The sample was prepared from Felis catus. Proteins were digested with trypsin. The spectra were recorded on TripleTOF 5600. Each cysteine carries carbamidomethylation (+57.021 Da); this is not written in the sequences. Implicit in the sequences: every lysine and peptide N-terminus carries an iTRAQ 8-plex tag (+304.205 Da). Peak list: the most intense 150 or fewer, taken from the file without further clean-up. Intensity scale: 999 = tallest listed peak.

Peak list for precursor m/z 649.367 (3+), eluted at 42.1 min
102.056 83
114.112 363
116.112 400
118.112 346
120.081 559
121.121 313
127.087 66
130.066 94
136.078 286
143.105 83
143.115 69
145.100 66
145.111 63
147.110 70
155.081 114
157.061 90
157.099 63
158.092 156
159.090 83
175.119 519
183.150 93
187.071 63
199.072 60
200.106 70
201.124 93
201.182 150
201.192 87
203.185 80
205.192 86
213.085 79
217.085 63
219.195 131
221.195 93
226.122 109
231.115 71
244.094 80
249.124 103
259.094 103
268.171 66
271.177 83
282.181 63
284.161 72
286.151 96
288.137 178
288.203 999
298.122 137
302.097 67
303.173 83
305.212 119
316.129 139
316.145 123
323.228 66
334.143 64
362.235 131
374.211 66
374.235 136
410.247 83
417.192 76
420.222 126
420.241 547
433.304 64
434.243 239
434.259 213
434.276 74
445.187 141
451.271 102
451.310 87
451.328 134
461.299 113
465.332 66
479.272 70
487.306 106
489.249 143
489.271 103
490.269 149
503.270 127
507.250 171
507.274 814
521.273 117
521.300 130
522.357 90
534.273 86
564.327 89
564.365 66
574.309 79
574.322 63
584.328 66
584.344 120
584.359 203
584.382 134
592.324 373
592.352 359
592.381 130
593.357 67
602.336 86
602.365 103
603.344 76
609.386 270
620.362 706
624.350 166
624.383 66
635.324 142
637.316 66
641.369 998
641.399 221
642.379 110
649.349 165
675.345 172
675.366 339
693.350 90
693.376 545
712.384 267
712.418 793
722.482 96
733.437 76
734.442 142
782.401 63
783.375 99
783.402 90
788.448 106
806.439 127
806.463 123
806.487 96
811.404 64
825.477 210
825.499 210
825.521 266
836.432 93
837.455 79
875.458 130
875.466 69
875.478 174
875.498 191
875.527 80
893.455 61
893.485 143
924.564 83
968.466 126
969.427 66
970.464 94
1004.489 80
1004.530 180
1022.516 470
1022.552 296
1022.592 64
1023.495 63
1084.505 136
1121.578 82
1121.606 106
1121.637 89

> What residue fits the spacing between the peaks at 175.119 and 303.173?
The residue matching the gap of 128.054 is glutamine (Q), residue mass 128.059.

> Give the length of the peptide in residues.
It has 16 residues.

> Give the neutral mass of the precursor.
It comes to 1945.079 Da, via (m/z − 1.00728) × 3.

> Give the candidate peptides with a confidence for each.
ESATLSEVLAGPLAQR
Match probability: 0.99
Close rivals: none found

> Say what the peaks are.
102.056 = imm E | 114.112 = reporter ion | 116.112 = reporter ion | 118.112 = reporter ion | 121.121 = reporter ion | 158.092 = y1-NH3+ | 175.119 = y1+ | 282.181 = internal PLA | 286.151 = y2-NH3+ | 303.173 = y2+ | 305.212 = cleaved tag | 374.211 = y3+ | 434.259 = b1+ | 487.306 = y4+ | 503.270 = b2-H2O+ | 521.300 = b2+ | 564.327 = a3+ | 574.322 = b3-H2O+ | 584.359 = y5+ | 592.324 = b3+ | 624.350 = y6-NH3+ | 641.369 = y6+ | 675.366 = b4-H2O+ | 693.376 = b4+ | 712.418 = y7+ | 788.448 = b5-H2O+ | 806.463 = b5+ | 825.499 = y8+ | 875.478 = b6-H2O+ | 893.485 = b6+ | 924.564 = y9+ | 1004.530 = b7-H2O+ | 1022.516 = b7+ | 1121.606 = b8+

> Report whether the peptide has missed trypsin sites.
No, none.